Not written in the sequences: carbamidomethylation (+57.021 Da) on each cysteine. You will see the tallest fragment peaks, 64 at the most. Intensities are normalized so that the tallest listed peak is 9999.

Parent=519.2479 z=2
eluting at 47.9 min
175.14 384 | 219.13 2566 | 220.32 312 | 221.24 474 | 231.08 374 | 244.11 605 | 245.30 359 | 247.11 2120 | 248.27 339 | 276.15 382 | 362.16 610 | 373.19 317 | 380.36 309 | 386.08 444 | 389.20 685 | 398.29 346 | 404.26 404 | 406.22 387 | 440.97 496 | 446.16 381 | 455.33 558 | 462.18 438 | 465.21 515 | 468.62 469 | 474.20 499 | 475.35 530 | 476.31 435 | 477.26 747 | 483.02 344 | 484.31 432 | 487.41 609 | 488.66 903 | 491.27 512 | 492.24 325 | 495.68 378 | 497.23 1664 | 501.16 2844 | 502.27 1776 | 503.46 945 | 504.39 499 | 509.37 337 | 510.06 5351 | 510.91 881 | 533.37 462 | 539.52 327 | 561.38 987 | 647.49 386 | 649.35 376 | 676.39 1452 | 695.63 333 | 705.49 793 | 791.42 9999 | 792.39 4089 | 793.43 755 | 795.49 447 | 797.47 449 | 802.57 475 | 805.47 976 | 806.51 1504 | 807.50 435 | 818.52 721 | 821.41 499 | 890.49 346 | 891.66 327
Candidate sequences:
  FVDDGDITR - 99%
Modified residues: none
Chemical formula: C44H68N12O17
Precursor error: -1.2 ppm
Bonds covered: 7 of 8
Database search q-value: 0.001
Protein's organism: Myxococcus xanthus
Neutral mass: 1036.481 Da
Termini: one end was not made by the enzyme
Order not fixed by the main ion series: G5-D6
Marked peaks: {"y1": 175.14, "a2": 219.13, "b2": 247.11, "y2": 276.15, "b3": 362.16, "b4": 477.26, "precursor-H2O^2+": 510.06, "y5": 561.38, "b6": 649.35, "y6": 676.39, "y7": 791.42, "y7 iso1": 792.39, "y8": 890.49}

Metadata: Species: Myxococcus xanthus DK 1622. The digest was prepared with trypsin. The peptide ions were fragmented by CID; the mass spectrometer was LTQ Orbitrap Velos. Fragment tolerance: 0.5 m/z.